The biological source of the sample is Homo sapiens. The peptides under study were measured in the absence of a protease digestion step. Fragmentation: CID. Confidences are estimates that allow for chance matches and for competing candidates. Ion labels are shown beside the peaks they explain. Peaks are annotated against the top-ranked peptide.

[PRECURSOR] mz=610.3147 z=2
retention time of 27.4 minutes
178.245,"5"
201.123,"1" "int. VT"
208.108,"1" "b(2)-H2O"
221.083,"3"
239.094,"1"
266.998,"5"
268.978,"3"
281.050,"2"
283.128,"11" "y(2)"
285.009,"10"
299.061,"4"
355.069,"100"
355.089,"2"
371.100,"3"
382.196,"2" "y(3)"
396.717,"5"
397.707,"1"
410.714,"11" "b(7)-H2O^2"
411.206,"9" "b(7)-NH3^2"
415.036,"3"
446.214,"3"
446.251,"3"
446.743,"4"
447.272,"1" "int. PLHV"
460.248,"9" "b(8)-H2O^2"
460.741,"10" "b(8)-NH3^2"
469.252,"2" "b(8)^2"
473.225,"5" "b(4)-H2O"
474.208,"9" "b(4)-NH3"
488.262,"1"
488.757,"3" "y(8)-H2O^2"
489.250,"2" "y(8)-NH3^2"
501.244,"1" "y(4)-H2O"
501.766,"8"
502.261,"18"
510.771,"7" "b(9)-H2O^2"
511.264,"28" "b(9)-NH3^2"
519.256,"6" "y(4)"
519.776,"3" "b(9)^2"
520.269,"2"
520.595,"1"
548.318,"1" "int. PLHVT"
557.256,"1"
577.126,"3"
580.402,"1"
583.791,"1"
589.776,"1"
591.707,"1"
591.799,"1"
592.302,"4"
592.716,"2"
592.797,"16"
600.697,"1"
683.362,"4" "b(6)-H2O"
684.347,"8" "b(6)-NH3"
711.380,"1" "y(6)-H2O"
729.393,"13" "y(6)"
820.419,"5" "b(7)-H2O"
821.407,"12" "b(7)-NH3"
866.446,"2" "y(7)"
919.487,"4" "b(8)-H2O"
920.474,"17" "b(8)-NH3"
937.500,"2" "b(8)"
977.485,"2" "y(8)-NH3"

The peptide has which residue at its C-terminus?
Tyrosine [Y].

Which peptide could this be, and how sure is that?
QPQHPLHVTY (very strong)

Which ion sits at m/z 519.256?
m/z 519.256 is identified as y(4), representing the last 4 residues (HVTY), charge 1+.

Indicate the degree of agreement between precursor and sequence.
Error +0.2 ppm vs. calculated m/z 610.3146.